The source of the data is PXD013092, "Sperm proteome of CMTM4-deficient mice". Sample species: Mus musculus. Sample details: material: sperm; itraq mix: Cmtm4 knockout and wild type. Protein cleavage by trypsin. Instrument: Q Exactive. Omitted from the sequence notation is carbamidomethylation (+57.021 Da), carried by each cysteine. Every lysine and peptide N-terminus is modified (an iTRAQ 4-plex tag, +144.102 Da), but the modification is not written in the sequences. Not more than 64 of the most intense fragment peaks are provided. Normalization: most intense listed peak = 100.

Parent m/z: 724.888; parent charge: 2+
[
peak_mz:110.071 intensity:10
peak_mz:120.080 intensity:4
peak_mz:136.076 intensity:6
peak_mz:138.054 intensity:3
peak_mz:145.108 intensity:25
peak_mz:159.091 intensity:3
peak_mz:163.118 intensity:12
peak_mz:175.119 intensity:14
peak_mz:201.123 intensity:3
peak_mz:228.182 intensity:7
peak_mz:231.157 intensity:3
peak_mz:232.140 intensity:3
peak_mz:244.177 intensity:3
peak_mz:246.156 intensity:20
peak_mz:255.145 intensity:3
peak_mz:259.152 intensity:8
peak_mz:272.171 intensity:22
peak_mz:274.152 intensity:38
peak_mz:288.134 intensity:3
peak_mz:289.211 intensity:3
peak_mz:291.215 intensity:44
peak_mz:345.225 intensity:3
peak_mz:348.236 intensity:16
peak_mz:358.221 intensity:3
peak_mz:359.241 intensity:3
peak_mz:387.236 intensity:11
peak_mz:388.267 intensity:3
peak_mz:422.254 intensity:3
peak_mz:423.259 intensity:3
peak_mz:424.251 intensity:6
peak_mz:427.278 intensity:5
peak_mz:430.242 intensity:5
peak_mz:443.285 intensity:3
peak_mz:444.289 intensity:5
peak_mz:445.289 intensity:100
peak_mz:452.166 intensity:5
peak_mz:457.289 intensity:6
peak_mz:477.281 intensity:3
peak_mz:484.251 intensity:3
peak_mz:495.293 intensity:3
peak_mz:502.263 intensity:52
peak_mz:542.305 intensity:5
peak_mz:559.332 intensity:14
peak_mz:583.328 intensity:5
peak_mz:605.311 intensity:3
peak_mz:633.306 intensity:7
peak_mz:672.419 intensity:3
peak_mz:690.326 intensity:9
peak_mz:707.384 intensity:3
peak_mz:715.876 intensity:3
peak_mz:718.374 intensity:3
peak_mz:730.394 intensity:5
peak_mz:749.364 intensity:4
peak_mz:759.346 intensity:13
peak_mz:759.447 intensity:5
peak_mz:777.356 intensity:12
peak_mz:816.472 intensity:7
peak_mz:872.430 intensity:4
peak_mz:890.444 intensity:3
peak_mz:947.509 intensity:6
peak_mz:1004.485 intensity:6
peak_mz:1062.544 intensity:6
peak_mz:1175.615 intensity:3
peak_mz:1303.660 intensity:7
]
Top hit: EIDMGSLNPGK
Chance of being right: 99%
Also possible: none found
Molecular formula: C56[13C]6H105N15[15N]2O20S | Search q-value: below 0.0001 | From protein: Hexokinase-2 (Hk2, O08528) | Protein positions: 280-290 | Taxon: Mus musculus | Observed mass: 1447.761 Da | Order taken from the database: none
Annotation: 445.29 = y3 | 502.26 = b3 | 291.22 = y1 | 274.15 = b1 | 145.11 = intact tag | 246.16 = a1 | 348.24 = y2 | 559.33 = y4 | 759.35 = b6-H2O | 777.36 = b6 | 387.24 = b2 | 690.33 = b5 | 633.31 = b4 | 816.47 = y7 | 1004.49 = b8 | 1062.54 = y9 | 947.51 = y8 | 542.31 = y4-NH3 | 427.28 = y3-H2O | 759.45 = y6 | 749.36 = a6 | 872.43 = b7-H2O | 1175.62 = y10 | 890.44 = b7 | 672.42 = y5 | 715.88 = prec-H2O^2+ | 201.12 = internal-SL | 359.24 = a2 | 605.31 = a4 | 484.25 = b3-H2O